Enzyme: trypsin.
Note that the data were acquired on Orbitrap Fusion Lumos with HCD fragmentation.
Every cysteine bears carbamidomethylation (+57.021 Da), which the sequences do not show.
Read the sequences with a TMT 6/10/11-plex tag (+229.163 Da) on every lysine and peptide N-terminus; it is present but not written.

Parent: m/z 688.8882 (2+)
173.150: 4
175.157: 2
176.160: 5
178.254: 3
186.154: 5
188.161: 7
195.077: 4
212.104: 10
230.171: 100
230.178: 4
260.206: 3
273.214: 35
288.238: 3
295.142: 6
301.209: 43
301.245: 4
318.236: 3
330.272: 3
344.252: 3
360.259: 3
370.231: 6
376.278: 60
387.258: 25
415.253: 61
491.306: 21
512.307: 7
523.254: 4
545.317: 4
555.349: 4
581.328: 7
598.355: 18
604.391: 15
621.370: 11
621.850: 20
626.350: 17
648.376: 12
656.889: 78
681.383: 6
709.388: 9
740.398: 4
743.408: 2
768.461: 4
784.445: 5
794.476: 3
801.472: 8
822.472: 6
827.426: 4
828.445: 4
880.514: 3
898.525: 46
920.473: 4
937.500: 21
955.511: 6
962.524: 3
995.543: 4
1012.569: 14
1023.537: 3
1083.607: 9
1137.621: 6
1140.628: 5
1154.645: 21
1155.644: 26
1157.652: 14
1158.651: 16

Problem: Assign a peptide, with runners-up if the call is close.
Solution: {"ANPNM(ox)LDK": "99%"}

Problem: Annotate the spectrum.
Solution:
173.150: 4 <?>
175.157: 2 <?>
176.160: 5 <?>
178.254: 3 <?>
186.154: 5 <?>
188.161: 7 <?>
195.077: 4 <?>
212.104: 10 <?>
230.171: 100 <cleaved tag>
230.178: 4 <?>
260.206: 3 <?>
273.214: 35 <a1>
288.238: 3 <?>
295.142: 6 <?>
301.209: 43 <b1>
301.245: 4 <?>
318.236: 3 <?>
330.272: 3 <?>
344.252: 3 <?>
360.259: 3 <?>
370.231: 6 <?>
376.278: 60 <y1>
387.258: 25 <a2>
415.253: 61 <b2>
491.306: 21 <y2>
512.307: 7 <b3>
523.254: 4 <?>
545.317: 4 <?>
555.349: 4 <?>
581.328: 7 <?>
598.355: 18 <a4>
604.391: 15 <y3>
621.370: 11 <?>
621.850: 20 <?>
626.350: 17 <b4>
648.376: 12 <?>
656.889: 78 <precursor-64^2>
681.383: 6 <?>
709.388: 9 <b5-64>
740.398: 4 <?>
743.408: 2 <?>
768.461: 4 <?>
784.445: 5 <?>
794.476: 3 <?>
801.472: 8 <y5-64>
822.472: 6 <b6-64>
827.426: 4 <?>
828.445: 4 <?>
880.514: 3 <?>
898.525: 46 <y6-64>
920.473: 4 <?>
937.500: 21 <b7-64>
955.511: 6 <?>
962.524: 3 <y6>
995.543: 4 <?>
1012.569: 14 <y7-64>
1023.537: 3 <?>
1083.607: 9 <?>
1137.621: 6 <?>
1140.628: 5 <?>
1154.645: 21 <?>
1155.644: 26 <?>
1157.652: 14 <?>
1158.651: 16 <?>

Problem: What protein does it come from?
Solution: Ribosome-recycling factor (frr, B8FRG2), residues 32 to 39.

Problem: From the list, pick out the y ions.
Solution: y1, y2, y3 and y6.

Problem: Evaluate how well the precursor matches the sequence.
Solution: Calculation gives m/z 688.8840, hence an error of +6.0 ppm.